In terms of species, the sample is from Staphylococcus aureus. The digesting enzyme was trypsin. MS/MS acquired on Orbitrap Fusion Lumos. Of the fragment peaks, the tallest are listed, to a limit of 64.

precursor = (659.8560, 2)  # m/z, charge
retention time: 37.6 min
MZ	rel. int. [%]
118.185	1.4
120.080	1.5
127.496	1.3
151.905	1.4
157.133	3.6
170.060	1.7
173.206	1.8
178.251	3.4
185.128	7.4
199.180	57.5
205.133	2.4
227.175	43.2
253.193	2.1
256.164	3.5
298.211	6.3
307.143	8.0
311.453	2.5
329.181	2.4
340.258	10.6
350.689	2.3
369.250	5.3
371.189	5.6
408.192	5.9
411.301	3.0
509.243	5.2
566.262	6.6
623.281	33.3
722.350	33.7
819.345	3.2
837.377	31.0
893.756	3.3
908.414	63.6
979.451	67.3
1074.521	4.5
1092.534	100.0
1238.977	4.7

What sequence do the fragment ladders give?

In neutral form, the 2+ precursor at m/z 659.8560 has a mass of 1317.697 Da.

y ions read from the C-terminal end; the starting point is water plus a proton (19.018):
y2 307.143: +288.125 = possibly C(+57.02) + K (order not shown)
y3 408.192: +101.049 = T
y4 509.243: +101.051 = T
y5 566.262: +57.019 = G
y6 623.281: +57.019 = G
y7 722.350: +99.069 = V
y8 837.377: +115.027 = D
y9 908.414: +71.037 = A
y10 979.451: +71.037 = A
y11 1092.534: +113.083 = L/I
How far from the last y ion to MH+? 226.17 = perhaps L/I + L/I

b series | from N-terminus | start H+ (1.007):
b2 227.175: +226.168 = perhaps L/I + L/I
b3 340.258: +113.083 = L/I
b4 411.301: +71.043 = A

Result: (226.168 Da)LAADVGGTT(288.125 Da), incomplete where a mass is shown. Leu and Ile weigh the same, so both are written L.

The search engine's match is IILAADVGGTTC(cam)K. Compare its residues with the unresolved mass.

II accounts for the 226.168 gap (calc. 226.168).
C(cam)K accounts for the 288.125 gap (calc. 288.126).
Whole peptide: calculated 1317.696 Da, measured 1317.697.

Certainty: 99%
Assigned peaks: y11 (1092.534), y10 (979.451), y9 (908.414), a2 (199.180), b2 (227.175), y7 (722.350), y6 (623.281), y8 (837.377), b3 (340.258), y2 (307.143), int(LA) (185.128), y5 (566.262), int(ILA) (298.211), y3 (408.192), int(LAAD) (371.189), int(ILAA) (369.250), y4 (509.243), y11-18 (1074.521), int(LA-28) (157.133), int(LAA) (256.164), b4 (411.301)